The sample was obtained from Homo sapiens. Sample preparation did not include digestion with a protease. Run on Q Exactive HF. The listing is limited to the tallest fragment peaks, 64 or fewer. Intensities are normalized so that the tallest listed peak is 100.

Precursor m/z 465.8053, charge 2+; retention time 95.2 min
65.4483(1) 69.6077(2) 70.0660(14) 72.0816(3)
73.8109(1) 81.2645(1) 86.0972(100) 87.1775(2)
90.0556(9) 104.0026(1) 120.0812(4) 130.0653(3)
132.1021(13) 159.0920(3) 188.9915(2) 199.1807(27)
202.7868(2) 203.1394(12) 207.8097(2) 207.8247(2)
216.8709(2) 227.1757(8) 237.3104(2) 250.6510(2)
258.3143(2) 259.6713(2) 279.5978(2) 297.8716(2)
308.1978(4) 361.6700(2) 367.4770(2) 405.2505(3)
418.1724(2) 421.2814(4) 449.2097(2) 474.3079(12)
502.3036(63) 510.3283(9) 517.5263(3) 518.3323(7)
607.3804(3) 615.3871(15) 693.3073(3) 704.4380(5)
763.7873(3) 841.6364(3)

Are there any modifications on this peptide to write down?
None to report.

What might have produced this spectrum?
* LLPPPPLLA (99%)

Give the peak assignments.
imm(L/I) (86.0972); int PPPPL (502.3036); a2 (199.1807); b6 (615.3871); imm(P) (70.0660); y2 (203.1394); y5 (510.3283); y1 (90.0556); b2 (227.1757); b5 (518.3323); y7 (704.4380); b4 (421.2814); int LPP (308.1978); y6 (607.3804); int LPPP (405.2505)

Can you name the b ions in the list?
b2, b4, b5 and b6.

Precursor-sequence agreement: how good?
Against the calculated m/z of 465.8048, the error is +1.1 ppm.

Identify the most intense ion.
The peak at m/z 86.0972 comes from imm(L/I), that is, the immonium ion of leucine or isoleucine.